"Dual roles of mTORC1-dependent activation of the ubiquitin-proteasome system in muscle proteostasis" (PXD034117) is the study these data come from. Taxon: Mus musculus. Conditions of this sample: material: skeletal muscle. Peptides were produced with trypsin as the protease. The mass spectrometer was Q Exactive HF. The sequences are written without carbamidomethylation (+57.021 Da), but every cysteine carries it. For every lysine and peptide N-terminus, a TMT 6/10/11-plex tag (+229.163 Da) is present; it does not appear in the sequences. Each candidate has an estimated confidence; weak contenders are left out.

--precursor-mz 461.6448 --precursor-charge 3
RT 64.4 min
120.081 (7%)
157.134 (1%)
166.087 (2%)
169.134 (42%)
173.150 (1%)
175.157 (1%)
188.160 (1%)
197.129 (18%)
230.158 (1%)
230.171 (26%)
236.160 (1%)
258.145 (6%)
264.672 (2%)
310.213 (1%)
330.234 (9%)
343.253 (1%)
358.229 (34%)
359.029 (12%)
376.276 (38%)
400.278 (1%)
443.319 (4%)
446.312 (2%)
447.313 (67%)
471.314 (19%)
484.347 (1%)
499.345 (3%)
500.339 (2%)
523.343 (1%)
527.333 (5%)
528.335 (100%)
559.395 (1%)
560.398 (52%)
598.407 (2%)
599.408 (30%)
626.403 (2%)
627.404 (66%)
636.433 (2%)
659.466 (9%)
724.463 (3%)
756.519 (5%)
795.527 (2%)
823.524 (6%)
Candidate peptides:
1. QLGVPVIAK (99%)
Formula: C59[13C]8H117N13[15N]2O15; Precursor error: +4.6 ppm; Matched intensity: 90%; From protein: Titin (Ttn, A2ASS6); Organism: Mus musculus; Order taken from the database: none
Fragment ions: 169.134 internal VP-CO, 197.129 internal VP, 230.171 whole tag, 310.213 internal PVI, 330.234 y(4)^2, 358.229 b(1), 376.276 y(1), 443.319 a(2), 447.313 y(2), 471.314 b(2), 500.339 a(3), 528.335 b(3), 560.398 y(3), 599.408 a(4), 627.404 b(4), 659.466 y(4), 724.463 b(5), 756.519 y(5), 795.527 a(6), 823.524 b(6)